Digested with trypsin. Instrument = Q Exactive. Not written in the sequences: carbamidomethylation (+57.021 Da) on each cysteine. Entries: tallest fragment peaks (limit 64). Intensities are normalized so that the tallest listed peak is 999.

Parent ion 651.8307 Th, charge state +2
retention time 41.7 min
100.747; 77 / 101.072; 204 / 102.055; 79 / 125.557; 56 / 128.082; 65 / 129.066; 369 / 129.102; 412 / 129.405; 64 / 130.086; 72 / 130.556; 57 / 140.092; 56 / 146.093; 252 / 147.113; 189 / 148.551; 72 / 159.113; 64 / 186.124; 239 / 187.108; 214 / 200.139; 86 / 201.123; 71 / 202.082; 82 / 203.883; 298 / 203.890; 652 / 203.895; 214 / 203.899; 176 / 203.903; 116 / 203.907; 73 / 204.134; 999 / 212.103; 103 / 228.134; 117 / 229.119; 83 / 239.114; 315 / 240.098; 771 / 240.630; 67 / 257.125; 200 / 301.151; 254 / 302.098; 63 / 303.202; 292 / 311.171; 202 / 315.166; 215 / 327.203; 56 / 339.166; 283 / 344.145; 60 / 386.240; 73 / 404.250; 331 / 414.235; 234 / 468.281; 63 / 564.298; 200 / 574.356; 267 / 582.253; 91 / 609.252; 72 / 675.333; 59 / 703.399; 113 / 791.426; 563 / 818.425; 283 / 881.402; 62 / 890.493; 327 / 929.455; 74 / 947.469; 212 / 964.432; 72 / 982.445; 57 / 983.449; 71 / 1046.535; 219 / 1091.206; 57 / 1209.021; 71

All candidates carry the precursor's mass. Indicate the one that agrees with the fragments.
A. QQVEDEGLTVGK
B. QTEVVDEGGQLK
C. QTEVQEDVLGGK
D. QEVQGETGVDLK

Selected: A, QQVEDEGLTVGK.

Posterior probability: 99%
Peak assignments:
| m/z | ion |
|---|---|
| 204.13 | y2 |
| 240.10 | b2-17 |
| 129.10 | y1-18 |
| 404.25 | y4 |
| 239.11 | b2-18 |
| 303.20 | y3 |
| 339.17 | b3-17 |
| 818.43 | y8 |
| 574.36 | y6 |
| 186.12 | y2-18 |
| 1046.54 | y10 |
| 187.11 | y2-17 |
| 947.47 | y9 |
| 101.07 | a1 |
| 257.13 | b2 |
| 147.11 | y1 |
| 228.13 | internal QV |
| 703.40 | y7 |
| 582.25 | b5-18 |
| 200.14 | internal QV-28 |
| 229.12 | internal VE |
| 102.06 | immonium E |
| 929.46 | y9-18 |
| 386.24 | y4-18 |
| 130.09 | y1-17 |
| 201.12 | internal TV |
| 983.45 | b9-18 M+1 |
| 302.10 | internal DEG |
| 881.40 | b8-18 |
| 344.15 | internal VED |
| 982.45 | b9-18 |